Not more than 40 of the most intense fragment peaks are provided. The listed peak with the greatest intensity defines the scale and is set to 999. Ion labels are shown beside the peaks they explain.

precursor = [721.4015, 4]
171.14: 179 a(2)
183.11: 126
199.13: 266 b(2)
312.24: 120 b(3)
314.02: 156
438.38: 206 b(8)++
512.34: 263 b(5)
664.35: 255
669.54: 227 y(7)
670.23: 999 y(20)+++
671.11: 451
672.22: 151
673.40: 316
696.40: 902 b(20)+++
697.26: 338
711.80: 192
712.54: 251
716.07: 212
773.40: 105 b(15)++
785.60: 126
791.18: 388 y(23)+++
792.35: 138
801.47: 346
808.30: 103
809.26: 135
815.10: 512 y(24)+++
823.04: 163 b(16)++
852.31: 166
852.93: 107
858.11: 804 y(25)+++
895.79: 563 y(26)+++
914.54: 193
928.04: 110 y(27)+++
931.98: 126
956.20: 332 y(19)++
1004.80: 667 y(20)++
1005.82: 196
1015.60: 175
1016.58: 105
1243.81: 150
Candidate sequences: {"TPIEAPEHPPGSFANVVDKVKPGVVAVK": "90%"}
Mods: none
Monoisotopic mass: 2881.5702 Da
Bonds covered: 11 of 27
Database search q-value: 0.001

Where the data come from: Species sampled: Methylorubrum extorquens PA1. Conditions of this sample: strain: PA1; material: bacterial cells; setting: in planta (Arabidopsis thaliana phyllosphere). Protease: trypsin. Precursors were fragmented using HCD; instrument: Orbitrap Fusion. MS2 resolution: low (0.5 m/z tolerance).